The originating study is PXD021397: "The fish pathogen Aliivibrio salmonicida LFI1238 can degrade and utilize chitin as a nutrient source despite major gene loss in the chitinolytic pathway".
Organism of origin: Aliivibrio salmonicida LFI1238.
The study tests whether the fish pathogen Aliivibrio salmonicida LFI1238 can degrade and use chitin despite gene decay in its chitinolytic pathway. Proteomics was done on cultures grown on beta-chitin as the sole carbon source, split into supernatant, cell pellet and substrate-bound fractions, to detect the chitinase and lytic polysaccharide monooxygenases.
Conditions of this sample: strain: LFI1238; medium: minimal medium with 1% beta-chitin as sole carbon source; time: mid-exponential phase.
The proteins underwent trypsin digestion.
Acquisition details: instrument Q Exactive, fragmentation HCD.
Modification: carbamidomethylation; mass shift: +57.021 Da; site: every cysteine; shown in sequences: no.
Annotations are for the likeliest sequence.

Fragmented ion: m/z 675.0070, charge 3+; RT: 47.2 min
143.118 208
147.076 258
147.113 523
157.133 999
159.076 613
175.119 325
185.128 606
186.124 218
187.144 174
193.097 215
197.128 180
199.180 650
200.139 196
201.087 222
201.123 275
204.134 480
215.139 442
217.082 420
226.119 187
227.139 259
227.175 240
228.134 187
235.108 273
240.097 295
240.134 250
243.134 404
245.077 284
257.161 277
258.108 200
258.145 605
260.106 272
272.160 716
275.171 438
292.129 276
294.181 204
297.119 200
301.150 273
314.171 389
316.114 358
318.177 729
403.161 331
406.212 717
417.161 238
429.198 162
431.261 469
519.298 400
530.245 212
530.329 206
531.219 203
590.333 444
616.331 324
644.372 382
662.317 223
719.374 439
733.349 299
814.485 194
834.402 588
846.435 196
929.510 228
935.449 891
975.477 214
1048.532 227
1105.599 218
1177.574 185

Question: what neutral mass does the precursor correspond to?
Mass (neutral) 2021.999 Da, computed as (m/z − 1.00728) × 3.

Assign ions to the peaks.
147.113 -> y1; 157.133 -> a2; 185.128 -> b2; 257.161 -> y2-H2O; 258.145 -> y2-NH3; 275.171 -> y2; 292.129 -> int(GYA); 314.171 -> b3; 316.114 -> int(DEA); 406.212 -> y3; 417.161 -> int(TDEA); 429.198 -> int(DEAL); 519.298 -> y4; 590.333 -> y5; 662.317 -> b6; 719.374 -> y6; 733.349 -> b7; 834.402 -> y7; 846.435 -> b8; 935.449 -> y8; 975.477 -> b9; 1048.532 -> y9; 1177.574 -> y10

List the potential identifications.
AIEQGYALEITDEALMQK 99%